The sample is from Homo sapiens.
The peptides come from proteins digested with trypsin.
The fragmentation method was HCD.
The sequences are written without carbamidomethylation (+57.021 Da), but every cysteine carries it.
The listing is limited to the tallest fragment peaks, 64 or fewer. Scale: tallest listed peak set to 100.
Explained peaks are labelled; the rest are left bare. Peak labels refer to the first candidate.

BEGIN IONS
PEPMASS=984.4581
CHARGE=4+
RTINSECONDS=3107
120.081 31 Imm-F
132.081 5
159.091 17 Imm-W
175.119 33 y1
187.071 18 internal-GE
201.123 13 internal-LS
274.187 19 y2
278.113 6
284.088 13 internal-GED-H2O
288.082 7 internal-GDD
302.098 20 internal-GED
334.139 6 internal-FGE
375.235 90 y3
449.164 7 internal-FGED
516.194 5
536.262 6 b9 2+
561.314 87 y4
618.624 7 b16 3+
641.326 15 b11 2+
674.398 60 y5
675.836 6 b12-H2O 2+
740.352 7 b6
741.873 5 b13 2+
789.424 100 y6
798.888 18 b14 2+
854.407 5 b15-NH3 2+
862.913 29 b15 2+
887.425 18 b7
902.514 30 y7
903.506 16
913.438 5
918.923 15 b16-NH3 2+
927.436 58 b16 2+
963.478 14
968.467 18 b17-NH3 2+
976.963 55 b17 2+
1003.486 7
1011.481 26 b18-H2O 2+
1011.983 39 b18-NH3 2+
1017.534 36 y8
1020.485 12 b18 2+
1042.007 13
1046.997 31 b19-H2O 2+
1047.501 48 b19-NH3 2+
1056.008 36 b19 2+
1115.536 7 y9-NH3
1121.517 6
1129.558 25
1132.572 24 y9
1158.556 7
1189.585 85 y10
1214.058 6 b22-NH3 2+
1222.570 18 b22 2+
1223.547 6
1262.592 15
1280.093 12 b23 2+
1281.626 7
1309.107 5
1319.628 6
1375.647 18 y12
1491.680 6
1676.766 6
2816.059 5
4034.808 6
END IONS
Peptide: NLHTHHFPSPLSNNQEVSAFGEDGEGDDLDLWTVR as its M+1 isotope
Probability correct: 90%
Also possible: none
Formula: C171H249N49O59; Explained intensity: 88%; Backbone bonds with an ion: 23 of 34; From protein: Stromal cell-derived factor 2-like protein 1 (SDF2L1, Q9HCN8); Position in protein: 114-148; Neutral mass: 3933.803 Da (M+1 peak); Stretches of unproven order: N1-H6, P8-S9, P10-L11, S12-N13, F20-E22, G24-E25